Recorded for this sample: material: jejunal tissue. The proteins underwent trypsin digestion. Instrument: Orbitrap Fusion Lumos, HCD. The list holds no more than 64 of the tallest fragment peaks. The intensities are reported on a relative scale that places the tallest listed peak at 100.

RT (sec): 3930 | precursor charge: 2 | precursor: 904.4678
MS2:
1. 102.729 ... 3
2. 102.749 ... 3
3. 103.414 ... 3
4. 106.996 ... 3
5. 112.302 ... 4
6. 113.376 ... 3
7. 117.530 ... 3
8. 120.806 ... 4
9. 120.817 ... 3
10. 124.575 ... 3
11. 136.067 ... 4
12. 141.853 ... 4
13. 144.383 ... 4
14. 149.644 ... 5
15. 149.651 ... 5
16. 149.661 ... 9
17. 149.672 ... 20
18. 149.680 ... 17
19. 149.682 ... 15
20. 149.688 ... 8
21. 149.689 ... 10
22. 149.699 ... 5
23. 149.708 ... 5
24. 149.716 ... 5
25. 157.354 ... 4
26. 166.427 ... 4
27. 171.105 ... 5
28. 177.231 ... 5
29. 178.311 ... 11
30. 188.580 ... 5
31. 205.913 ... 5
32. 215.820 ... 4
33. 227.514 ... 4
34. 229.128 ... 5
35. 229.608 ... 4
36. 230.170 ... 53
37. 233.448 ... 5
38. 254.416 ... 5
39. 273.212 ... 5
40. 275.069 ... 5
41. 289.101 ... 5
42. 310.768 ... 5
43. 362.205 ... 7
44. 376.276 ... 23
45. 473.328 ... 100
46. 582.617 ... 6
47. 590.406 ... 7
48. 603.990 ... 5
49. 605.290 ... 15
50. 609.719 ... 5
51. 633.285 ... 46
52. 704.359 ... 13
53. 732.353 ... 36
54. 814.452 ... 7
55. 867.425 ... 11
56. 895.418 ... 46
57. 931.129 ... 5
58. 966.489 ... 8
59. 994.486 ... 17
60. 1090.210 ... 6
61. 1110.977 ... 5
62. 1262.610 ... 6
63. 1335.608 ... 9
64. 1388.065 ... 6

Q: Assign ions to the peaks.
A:
mz,ion
376.276,y1 +K[TMT6plex]
473.328,y2 +P
814.452,y5 +PED
633.285,b4
732.353,b5 +V
895.418,b6 +Y
994.486,b7 +V
1335.608,b10 +PED
362.205,a1
605.290,a4
704.359,a5
867.425,a6
966.489,a7
230.170,cleaved tag

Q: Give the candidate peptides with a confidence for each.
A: [TMT6plex]-C[Carbamidomethyl]GGEVYVPEDPK[TMT6plex] - firm, 99%

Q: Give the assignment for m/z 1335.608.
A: You are looking at b10 at m/z 1335.608, which corresponds to the first 10 residues (CGGEVYVPED), charge 1+.

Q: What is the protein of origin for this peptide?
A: 4-trimethylaminobutyraldehyde dehydrogenase (Aldh9a1, Q9JLJ2), residues 355 to 366.

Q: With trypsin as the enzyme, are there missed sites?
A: No missed sites.

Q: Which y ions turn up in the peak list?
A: y1, y2 and y5.